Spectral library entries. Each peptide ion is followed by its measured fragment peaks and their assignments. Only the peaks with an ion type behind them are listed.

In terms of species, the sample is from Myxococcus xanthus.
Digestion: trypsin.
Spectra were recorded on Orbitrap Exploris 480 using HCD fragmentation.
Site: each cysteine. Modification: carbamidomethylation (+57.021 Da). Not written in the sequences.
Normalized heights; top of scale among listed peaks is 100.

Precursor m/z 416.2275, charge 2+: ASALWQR
303.174 20 y2+
489.256 100 y3+
602.340 73 y4+
673.376 74 y5+
760.411 29 y6+
Chance of being right: 99%

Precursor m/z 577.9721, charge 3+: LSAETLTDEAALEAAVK
254.152 12 b3-H2O+
272.125 10 internal-EAA
302.136 8 internal-AET
314.171 9 internal-ALE
315.695 9 y6++
317.220 16 y3+
346.124 13 internal-TDE
385.208 13 internal-EAAL
388.255 36 y4+
401.204 14 b4+
484.239 25 b5-H2O+
499.287 8 y5-H2O+
502.251 18 b5+
517.298 61 y5+
597.324 17 b6-H2O+
615.337 17 b6+
630.383 87 y6+
698.380 11 b7-H2O+
701.420 100 y7+
772.458 51 y8+
813.393 9 b8-H2O+
831.410 23 b8+
901.506 15 y9+
942.448 11 b9-H2O+
960.452 18 b9+
1016.525 19 y10+
1031.491 8 b10+
1117.573 14 y11+
Chance of being right: 99%